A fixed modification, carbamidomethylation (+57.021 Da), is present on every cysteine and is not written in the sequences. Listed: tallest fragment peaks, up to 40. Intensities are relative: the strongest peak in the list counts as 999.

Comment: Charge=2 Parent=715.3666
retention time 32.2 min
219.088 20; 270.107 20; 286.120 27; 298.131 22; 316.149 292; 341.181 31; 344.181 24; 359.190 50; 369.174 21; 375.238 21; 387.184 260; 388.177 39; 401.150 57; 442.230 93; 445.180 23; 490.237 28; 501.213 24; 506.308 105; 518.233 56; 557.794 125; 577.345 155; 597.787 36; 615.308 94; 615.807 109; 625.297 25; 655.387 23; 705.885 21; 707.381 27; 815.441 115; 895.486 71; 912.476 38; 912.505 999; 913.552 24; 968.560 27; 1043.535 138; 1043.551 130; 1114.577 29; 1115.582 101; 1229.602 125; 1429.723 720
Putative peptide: TVDAMPTHAAFLR - confident
Monoisotopic mass: 1428.7184 Da
Precursor error: +0.2 ppm
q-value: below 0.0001
Protein: Tryptophan halogenase (CCNA_02896, A0A0H3CBS9)
Location: 481-493
Organism: Caulobacter vibrioides
Order taken from the database: T1-V2, T7-H8, A10-R13
Fragment ions:
* 316.149 = b3
* 359.190 = a4
* 369.174 = b4-18
* 387.184 = b4
* 506.308 = y4
* 518.233 = b5
* 557.794 = y10^2+
* 577.345 = y5
* 615.308 = y11^2+
* 615.807 = y11^2+ M+1
* 815.441 = y7
* 895.486 = y8-17
* 912.505 = y8
* 1043.551 = y9
* 1114.577 = y10
* 1229.602 = y11
* 1429.723 = precursor

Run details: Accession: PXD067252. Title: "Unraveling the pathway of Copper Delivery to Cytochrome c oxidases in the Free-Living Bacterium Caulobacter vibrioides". The sample material stems from Caulobacter vibrioides NA1000. Sample conditions: strain: NA1000; material: whole cells. Protein digestion was performed with trypsin. The measurements were made on timsTOF Pro.